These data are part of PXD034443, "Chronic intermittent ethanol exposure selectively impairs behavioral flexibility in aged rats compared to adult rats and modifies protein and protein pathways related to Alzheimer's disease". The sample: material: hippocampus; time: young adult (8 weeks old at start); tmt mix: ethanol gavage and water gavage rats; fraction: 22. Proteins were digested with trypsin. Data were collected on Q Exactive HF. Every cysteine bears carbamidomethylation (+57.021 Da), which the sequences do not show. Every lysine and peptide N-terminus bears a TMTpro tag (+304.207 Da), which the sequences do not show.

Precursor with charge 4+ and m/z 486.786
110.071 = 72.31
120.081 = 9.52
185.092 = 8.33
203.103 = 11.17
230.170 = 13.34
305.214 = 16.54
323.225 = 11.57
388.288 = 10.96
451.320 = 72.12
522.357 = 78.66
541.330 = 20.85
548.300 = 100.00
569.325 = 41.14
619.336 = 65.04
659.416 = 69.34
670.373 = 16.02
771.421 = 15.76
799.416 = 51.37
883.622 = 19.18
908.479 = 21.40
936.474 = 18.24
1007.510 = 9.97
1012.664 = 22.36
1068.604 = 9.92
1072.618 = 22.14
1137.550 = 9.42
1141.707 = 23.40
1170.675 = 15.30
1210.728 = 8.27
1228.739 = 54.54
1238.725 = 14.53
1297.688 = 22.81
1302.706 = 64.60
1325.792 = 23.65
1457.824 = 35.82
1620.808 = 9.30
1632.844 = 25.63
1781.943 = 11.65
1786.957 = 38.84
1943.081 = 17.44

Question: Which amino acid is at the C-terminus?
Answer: K, that is, lysine.

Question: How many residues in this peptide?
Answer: Residues: 10.

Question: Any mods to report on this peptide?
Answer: No.

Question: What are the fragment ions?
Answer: y1 = 451.320; y2 = 883.622; y3 = 1012.664; y4 = 1141.707; y5 = 1228.739; y6 = 1325.792; b3 = 548.300; b4 = 619.336; y5-H2O = 1210.728; intact tag = 305.214

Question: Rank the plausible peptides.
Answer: AGDAPSEEKK [confident]

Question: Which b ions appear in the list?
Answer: b3 and b4.

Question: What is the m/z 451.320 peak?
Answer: mz=451.320; ion=y1; description=the last residue (K), charge 1+

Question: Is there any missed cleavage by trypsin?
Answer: 1, on the C-terminal side of K9.

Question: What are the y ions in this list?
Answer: y1, y2, y3, y4, y5 and y6.